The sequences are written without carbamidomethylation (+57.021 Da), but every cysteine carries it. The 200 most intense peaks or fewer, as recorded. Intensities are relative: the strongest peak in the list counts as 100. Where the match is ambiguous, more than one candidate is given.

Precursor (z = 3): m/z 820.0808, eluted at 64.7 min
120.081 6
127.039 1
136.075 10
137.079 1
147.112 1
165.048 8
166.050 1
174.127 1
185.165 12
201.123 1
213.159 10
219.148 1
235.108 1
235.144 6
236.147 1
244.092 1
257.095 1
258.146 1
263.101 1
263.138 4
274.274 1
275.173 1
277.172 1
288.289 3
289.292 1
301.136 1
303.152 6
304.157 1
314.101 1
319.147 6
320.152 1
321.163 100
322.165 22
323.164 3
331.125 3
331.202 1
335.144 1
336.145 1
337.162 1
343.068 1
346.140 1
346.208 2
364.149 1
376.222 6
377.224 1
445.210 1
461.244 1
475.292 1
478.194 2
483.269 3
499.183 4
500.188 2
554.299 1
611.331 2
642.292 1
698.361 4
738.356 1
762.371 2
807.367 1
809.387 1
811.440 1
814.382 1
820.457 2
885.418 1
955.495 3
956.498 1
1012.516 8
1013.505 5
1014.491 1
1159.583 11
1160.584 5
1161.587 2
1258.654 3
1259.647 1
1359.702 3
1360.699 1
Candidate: LVYVFSQDFTVFGGSLSGAHAQK, probability 99%
Modifications: none
Monoisotopic mass: 2457.2329 Da
Bond coverage: 16 of 22
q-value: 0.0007
Source protein: Propionyl-CoA carboxylase beta chain, mitochondrial (PCCB, P05166)
Protein positions: 118-140
Species: Homo sapiens
Stretches of unproven order: L1-V2, F5-F9, G14-S15
Fragment assignments:
* 120.081 = imm. F
* 136.075 = imm. Y
* 137.079 = imm. Y iso1
* 147.112 = y1
* 185.165 = a2
* 213.159 = b2
* 258.146 = y2-NH3
* 275.173 = y2
* 331.125 = internal-SQD
* 337.162 = internal-HAQ
* 346.140 = internal-DFT-H2O
* 346.208 = y3
* 364.149 = internal-DFT
* 376.222 = b3
* 377.224 = b3 iso1
* 475.292 = b4
* 478.194 = internal-FSQD
* 483.269 = y4
* 554.299 = y5
* 611.331 = y6
* 698.361 = y7
* 811.440 = y8
* 955.495 = y10
* 956.498 = y10 iso1
* 1012.516 = y11
* 1159.583 = y12
* 1160.584 = y12 iso1
* 1161.587 = y12 iso2
* 1258.654 = y13
* 1259.647 = y13 iso1
* 1359.702 = y14
* 1360.699 = y14 iso1

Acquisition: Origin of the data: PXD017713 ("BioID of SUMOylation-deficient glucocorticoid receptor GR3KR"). The sample originates from Homo sapiens. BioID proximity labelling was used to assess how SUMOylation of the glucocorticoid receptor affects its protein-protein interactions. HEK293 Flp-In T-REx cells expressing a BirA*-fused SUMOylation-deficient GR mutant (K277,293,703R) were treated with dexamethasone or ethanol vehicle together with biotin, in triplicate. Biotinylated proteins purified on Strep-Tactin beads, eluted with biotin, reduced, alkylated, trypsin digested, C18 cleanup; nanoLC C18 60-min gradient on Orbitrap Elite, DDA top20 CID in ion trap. Sample details: strain: Flp-In 293 T-REx; material: cells; genotype: BirA*-GR3KR SUMOylation-deficient glucocorticoid receptor (K277,293,703R), tetracycline-inducible; treatment: vehicle (ethanol); time: 6 h; extract: Strep-Tactin biotin pull-down. Digestion protease: trypsin. Measured on LTQ Orbitrap Elite (HCD).